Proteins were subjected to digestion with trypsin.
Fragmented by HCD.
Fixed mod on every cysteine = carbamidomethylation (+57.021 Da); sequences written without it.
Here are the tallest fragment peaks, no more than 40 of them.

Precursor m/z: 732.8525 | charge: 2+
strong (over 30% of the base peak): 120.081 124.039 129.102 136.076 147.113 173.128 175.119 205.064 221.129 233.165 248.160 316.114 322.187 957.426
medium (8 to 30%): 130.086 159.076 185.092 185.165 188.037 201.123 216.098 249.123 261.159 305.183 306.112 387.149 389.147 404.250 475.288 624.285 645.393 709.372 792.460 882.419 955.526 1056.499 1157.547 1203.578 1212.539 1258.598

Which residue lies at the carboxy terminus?
It is lysine (K).

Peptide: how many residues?
14 residues.

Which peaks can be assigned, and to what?
y1 +K (147.113), y2 +T (248.160), y4 +GV (404.250), y5 +A (475.288), y7 +GL (645.393), y8 +F (792.460), y9 +Y (955.526), b2 +TG (159.076), b3 +G (216.098), y1-H2O (129.102), y1-NH3 (130.086), imm. F (120.081), imm. Y (136.076)

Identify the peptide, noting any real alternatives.
TGGM[+15.9949]M[+15.9949]YFGLAGVTK 90%

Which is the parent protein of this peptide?
Disco-interacting protein 2 homolog B (DIP2B, Q9P265), residues 758 to 771.

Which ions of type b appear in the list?
b2 and b3.